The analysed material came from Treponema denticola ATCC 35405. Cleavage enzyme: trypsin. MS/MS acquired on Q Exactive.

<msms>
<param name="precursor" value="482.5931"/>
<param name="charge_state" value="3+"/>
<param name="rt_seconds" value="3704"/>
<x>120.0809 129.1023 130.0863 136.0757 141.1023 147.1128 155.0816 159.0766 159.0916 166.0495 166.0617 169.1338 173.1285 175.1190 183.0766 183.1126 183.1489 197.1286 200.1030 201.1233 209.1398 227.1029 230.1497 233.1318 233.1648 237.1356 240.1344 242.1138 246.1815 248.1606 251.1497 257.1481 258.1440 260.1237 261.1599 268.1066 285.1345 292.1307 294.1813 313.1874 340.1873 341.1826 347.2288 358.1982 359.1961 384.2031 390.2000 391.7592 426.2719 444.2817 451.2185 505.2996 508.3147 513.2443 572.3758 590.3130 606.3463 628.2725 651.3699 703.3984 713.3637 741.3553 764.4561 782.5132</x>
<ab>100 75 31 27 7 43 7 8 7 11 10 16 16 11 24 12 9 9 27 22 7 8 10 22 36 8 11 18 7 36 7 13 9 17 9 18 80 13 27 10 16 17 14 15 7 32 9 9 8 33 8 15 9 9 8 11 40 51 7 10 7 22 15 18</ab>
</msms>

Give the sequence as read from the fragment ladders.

The precursor sits at m/z 482.5931 with charge 3+, so the neutral mass is 1444.757 Da.

The y ions, taken from the C-terminus, build up from water plus a proton (19.018):
y1 147.1128: +128.0950 = K
y2 248.1606: +101.0478 = T
y3 347.2288: +99.0682 = V
y5 505.2996: +158.0708 = maybe A + S, or G + T; order not shown
y6 606.3463: +101.0467 = T
End of the y ladder to MH+: 839.42 = a gap, left open

b series, read from the N-terminus, beginning at a proton (1.007):
b2 285.1345: +284.1272 = maybe F + H; order not shown
b3 384.2031: +99.0686 = V
b4 513.2443: +129.0412 = E
b5 628.2725: +115.0282 = D
b6 741.3553: +113.0828 = L/I

From b 741.3553, y 606.3463 and the neutral mass: 99.07 = V

Result: {284.1272}VEDLVT{158.0708}VTK, incomplete where a mass is shown. Mass does not tell L from I, so L stands for either.

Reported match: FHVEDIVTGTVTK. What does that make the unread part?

284.1272: FH, 284.127 by calculation
158.0708: GT, 158.069 by calculation
The peptide's calculated mass is 1444.756 Da.

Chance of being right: 0.99
Peak labels: 147.1128 [y1], 248.1606 [y2], 347.2288 [y3], 505.2996 [y5], 606.3463 [y6], 285.1345 [b2], 384.2031 [b3], 513.2443 [b4], 628.2725 [b5], 741.3553 [b6], 129.1023 [y1-H2O], 130.0863 [y1-NH3], 230.1497 [y2-H2O], 713.3637 [a6], 240.1344 [internal-VTG-H2O], 242.1138 [internal-TGT-H2O], 258.1440 [internal-VTG], 260.1237 [internal-TGT], 120.0809 [immonium F]